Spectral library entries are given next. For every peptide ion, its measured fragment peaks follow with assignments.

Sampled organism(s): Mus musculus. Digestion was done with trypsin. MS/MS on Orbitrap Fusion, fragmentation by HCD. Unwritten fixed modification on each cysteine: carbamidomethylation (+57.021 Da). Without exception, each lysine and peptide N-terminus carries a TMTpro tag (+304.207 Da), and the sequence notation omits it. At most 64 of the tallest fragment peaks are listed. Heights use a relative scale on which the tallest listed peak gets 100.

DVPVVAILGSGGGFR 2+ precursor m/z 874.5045
120.081 : 19 imm F, 136.076 : 8, 140.504 : 7, 149.528 : 8, 149.535 : 11, 149.542 : 12, 149.549 : 26, 149.555 : 25, 149.563 : 73, 149.571 : 37,
149.577 : 28, 149.585 : 15, 149.591 : 11, 149.605 : 9, 159.092 : 7, 166.054 : 8, 169.098 : 7, 169.133 : 7, 173.502 : 10, 175.119 : 15 y1,
197.129 : 9, 217.082 : 8, 226.119 : 13, 230.170 : 17, 257.095 : 8, 296.198 : 12 internal VPV, 305.215 : 10 cleaved tag, 309.157 : 9, 346.127 : 9, 353.183 : 8,
367.234 : 12 internal PVVA, 404.283 : 8, 420.242 : 100 b1, 440.185 : 8, 451.321 : 27, 491.315 : 15 a2, 493.251 : 9 y5, 519.311 : 42 b2, 533.327 : 8, 561.332 : 15,
580.364 : 11, 637.308 : 11 y7, 660.400 : 38, 715.432 : 25 b4, 885.533 : 10 b6, 887.482 : 13, 1033.583 : 11 y11, 1150.594 : 12, 1222.634 : 8, 1229.701 : 68 y13,
1230.704 : 86 y13 M+1, 1271.626 : 8, 1290.648 : 10, 1328.770 : 42 y14, 1329.770 : 62 y14 M+1, 1516.850 : 8, 1570.846 : 11, 1574.880 : 9, 1586.864 : 10, 1587.872 : 32,
1588.866 : 42, 1590.889 : 17, 1591.881 : 38, 1592.878 : 52
Posterior probability: 0.99